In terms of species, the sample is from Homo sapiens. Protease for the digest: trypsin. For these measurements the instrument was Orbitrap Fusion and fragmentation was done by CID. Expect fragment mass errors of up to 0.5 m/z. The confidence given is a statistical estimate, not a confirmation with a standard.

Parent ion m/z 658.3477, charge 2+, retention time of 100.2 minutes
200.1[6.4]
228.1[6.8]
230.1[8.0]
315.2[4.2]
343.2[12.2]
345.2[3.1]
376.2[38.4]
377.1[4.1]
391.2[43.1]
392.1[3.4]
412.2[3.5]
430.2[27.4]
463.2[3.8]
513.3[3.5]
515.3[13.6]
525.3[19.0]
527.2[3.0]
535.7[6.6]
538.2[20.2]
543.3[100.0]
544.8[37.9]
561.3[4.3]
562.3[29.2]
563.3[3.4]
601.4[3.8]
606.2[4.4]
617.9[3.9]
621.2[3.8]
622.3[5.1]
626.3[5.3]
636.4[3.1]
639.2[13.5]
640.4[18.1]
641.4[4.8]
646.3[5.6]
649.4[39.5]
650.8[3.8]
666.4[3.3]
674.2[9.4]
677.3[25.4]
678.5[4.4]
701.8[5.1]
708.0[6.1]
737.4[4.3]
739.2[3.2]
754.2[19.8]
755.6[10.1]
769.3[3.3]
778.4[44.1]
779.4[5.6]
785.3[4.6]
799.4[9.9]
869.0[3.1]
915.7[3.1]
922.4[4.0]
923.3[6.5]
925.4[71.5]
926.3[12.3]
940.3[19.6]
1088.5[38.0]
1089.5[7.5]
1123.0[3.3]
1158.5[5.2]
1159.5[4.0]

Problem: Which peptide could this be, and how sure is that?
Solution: NLYFTDWK[TMT6plex] (high, 99%)

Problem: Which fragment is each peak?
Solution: 376.2: y1; 562.3: y2; 677.3: y3; 778.4: y4; 925.4: y5; 463.2: y5(2+); 1088.5: y6; 544.8: y6(2+); 601.4: y7(2+); 228.1: b2; 391.2: b3; 538.2: b4; 639.2: b5; 754.2: b6; 940.3: b7; 621.2: b5-18; 622.3: b5-17; 922.4: b7-18; 923.3: b7-17; 200.1: a2; 649.4: parent-18(2+); 377.1: y1+i; 392.1: b3+i; 563.3: y2+i; 678.5: y3+i; 779.4: y4+i; 926.3: y5+i; 1089.5: y6+i

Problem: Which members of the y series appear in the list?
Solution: y1, y2, y3, y4, y5, y6 and y7.

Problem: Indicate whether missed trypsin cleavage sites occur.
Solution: No site was missed.